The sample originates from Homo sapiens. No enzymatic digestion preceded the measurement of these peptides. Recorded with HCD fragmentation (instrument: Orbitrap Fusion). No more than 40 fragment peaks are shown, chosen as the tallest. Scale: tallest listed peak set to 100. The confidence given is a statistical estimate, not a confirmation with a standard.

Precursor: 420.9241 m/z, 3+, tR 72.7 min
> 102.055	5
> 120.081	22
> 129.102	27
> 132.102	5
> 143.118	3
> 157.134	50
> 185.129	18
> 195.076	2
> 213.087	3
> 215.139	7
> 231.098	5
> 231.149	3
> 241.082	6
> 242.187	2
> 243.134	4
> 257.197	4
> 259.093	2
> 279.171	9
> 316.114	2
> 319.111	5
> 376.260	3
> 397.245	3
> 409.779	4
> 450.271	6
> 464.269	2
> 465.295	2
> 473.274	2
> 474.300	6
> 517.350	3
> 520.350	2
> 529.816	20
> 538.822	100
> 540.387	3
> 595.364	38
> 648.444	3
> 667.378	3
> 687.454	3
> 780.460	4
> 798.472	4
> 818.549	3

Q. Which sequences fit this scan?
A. ALEEGLKKIFL
Assignment confidence: firm, 99%

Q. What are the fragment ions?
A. Imm-E (102.06), Imm-F (120.08), y1 (132.10), a2 (157.13), b2 (185.13), int. LE-CO (215.14), int. EE-CO (231.10), int. EE-H2O (241.08), int. LK (242.19), int. LE (243.13), int. KK (257.20), int. EE (259.09), y2 (279.17), int. EEG (316.11), y10 3+ (397.25), y7 2+ (409.78), y8-H2O 2+ (465.30), y8 2+ (474.30), int. KKIF (517.35), y4 (520.35), y9-H2O 2+ (529.82), y9 2+ (538.82), y10 2+ (595.36), y5 (648.44), y7 (818.55)